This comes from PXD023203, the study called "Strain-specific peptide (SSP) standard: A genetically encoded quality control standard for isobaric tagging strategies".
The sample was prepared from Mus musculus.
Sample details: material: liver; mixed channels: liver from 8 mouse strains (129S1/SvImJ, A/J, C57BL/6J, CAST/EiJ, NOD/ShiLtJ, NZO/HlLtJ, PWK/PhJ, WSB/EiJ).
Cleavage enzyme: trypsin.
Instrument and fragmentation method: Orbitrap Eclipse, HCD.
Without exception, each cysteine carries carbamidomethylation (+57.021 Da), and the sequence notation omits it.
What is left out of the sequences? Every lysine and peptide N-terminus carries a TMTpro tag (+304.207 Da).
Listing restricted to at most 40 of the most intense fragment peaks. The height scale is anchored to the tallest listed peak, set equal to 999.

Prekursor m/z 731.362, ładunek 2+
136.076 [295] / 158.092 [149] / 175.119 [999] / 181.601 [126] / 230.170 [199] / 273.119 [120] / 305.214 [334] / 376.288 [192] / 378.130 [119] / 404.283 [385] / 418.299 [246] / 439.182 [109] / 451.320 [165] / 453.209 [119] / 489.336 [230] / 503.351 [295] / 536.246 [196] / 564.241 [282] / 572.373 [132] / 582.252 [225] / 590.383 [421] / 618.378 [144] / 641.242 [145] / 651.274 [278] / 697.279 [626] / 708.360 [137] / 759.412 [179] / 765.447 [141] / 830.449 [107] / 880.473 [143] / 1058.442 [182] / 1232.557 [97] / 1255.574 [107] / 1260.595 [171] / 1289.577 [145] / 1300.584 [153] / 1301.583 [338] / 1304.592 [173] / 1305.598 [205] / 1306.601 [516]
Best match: VVFDDT[Formyl]YDR
Estimated confidence: highly likely
Modified residues: formylation on T6
Formula: C59[13C]7H97N13[15N]2O22
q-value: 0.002
Species: Mus musculus
Observed mass: 1460.709 Da
What each peak is:
136.076 [295] = imm. Y / 158.092 [149] = y1-NH3 / 175.119 [999] = y1 / 181.601 [126] = none / 230.170 [199] = none / 273.119 [120] = y2-NH3 / 305.214 [334] = tag ion / 376.288 [192] = a1 / 378.130 [119] = int. FDD / 404.283 [385] = b1 / 418.299 [246] = none / 439.182 [109] = none / 451.320 [165] = none / 453.209 [119] = y3 / 489.336 [230] = none / 503.351 [295] = b2 / 536.246 [196] = none / 564.241 [282] = y4-H2O / 572.373 [132] = none / 582.252 [225] = y4 / 590.383 [421] = none / 618.378 [144] = none / 641.242 [145] = none / 651.274 [278] = none / 697.279 [626] = y5 / 708.360 [137] = none / 759.412 [179] = none / 765.447 [141] = b4 / 830.449 [107] = none / 880.473 [143] = b5 / 1058.442 [182] = y8 / 1232.557 [97] = none / 1255.574 [107] = none / 1260.595 [171] = none / 1289.577 [145] = none / 1300.584 [153] = none / 1301.583 [338] = none / 1304.592 [173] = none / 1305.598 [205] = none / 1306.601 [516] = none